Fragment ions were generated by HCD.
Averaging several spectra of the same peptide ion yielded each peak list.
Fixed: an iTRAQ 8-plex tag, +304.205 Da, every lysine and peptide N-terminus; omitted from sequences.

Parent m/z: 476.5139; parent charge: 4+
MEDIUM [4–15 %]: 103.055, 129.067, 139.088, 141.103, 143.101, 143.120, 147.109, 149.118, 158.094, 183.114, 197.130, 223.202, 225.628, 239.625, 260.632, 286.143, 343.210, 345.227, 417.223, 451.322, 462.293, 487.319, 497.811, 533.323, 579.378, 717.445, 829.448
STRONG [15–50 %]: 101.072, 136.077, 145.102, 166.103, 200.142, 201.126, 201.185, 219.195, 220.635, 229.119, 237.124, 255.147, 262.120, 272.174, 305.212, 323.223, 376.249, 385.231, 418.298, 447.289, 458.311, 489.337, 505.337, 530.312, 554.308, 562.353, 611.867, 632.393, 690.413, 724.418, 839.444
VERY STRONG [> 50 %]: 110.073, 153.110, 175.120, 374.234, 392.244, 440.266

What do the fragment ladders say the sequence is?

Precursor neutral mass is 1902.026 Da (m/z 476.5139, charge state 4+).

Starting from water plus a proton (19.018), the y series reads from the C-terminus:
y1 175.120: +156.102 = R
y2 272.174: +97.054 = P
y3 343.210: +71.036 = A
y4 440.266: +97.056 = P
y5 554.308: +114.042 = N
y7 724.418: +170.110 = a gap that may be A + V, or G + L/I (this step gives no order)
y8 839.444: +115.026 = D
Last y ion to MH+: 1063.59 = a gap of unknown composition

b ladder as read from the N-terminus, with a proton (1.007) as the base:
b1 392.244: +391.237 = S with the terminal +304.21
b2 505.337: +113.093 = L/I
b3 562.353: +57.016 = G
b4 690.413: +128.060 = Q

b 690.413 plus y 839.444 differs from the neutral mass plus two protons by 374.18 = a gap of unknown composition

Putting the steps together: SLGQ<374.18>D<170.110>NPAPR. This is not a full sequence. L is written for L/I.

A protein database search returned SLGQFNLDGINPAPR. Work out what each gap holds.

The gap of 374.18 is FNL, calculated 374.195.
The gap of 170.110 is GI, calculated 170.106.
Calculated mass 1902.027 Da; observed 1902.026 Da.

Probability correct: 99%
Peaks accounted for:
y4: 440.266
b1: 392.244
y1: 175.120
y2: 272.174
b4: 690.413
y2-NH3: 255.147
y5: 554.308
whole tag: 305.212
immonium Q: 101.072
b3: 562.353
b2: 505.337
y7: 724.418
y8: 839.444
y4²⁺: 220.635
b2-H2O: 487.319
y3: 343.210
y1-NH3: 158.094
LDG internal: 286.143